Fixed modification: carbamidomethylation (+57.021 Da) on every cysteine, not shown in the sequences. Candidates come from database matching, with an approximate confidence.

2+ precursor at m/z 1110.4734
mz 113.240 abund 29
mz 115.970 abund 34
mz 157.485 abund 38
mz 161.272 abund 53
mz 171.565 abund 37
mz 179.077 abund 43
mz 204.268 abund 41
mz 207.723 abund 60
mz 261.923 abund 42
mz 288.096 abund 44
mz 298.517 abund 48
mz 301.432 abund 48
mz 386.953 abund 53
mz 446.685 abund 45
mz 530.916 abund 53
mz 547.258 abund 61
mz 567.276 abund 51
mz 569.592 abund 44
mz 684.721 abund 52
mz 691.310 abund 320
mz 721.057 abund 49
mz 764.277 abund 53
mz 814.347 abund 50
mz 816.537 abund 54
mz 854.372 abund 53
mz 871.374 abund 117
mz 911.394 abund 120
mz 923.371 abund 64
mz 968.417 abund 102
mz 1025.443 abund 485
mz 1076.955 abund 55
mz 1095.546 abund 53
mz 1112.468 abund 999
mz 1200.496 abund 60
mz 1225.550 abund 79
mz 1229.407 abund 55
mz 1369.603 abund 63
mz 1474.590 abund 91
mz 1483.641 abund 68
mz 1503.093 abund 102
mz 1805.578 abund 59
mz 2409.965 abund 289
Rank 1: GGSGGGGSISGGGYGSGGGSGGRYGSGGG
ID confidence: 0.60
Peak annotations:
mz 113.240 abund 29 = ?
mz 115.970 abund 34 = ?
mz 157.485 abund 38 = ?
mz 161.272 abund 53 = ?
mz 171.565 abund 37 = ?
mz 179.077 abund 43 = ?
mz 204.268 abund 41 = ?
mz 207.723 abund 60 = ?
mz 261.923 abund 42 = ?
mz 288.096 abund 44 = ?
mz 298.517 abund 48 = ?
mz 301.432 abund 48 = ?
mz 386.953 abund 53 = ?
mz 446.685 abund 45 = ?
mz 530.916 abund 53 = ?
mz 547.258 abund 61 = ?
mz 567.276 abund 51 = ?
mz 569.592 abund 44 = ?
mz 684.721 abund 52 = ?
mz 691.310 abund 320 = ?
mz 721.057 abund 49 = ?
mz 764.277 abund 53 = ?
mz 814.347 abund 50 = ?
mz 816.537 abund 54 = ?
mz 854.372 abund 53 = y10
mz 871.374 abund 117 = ?
mz 911.394 abund 120 = y11
mz 923.371 abund 64 = ?
mz 968.417 abund 102 = y12
mz 1025.443 abund 485 = y13
mz 1076.955 abund 55 = ?
mz 1095.546 abund 53 = ?
mz 1112.468 abund 999 = y14
mz 1200.496 abund 60 = ?
mz 1225.550 abund 79 = ?
mz 1229.407 abund 55 = ?
mz 1369.603 abund 63 = ?
mz 1474.590 abund 91 = ?
mz 1483.641 abund 68 = ?
mz 1503.093 abund 102 = ?
mz 1805.578 abund 59 = ?
mz 2409.965 abund 289 = ?

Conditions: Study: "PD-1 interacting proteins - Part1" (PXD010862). Species sampled: Mus musculus. Sample details: material: CD4+ effector T cells; extract: Strep-Tactin affinity purification of PD-1 complexes. Peptides were generated by digestion with trypsin. Instrument for these spectra: Orbitrap Fusion Lumos. The software merged each recognised isotope cluster into one peak at charge 1.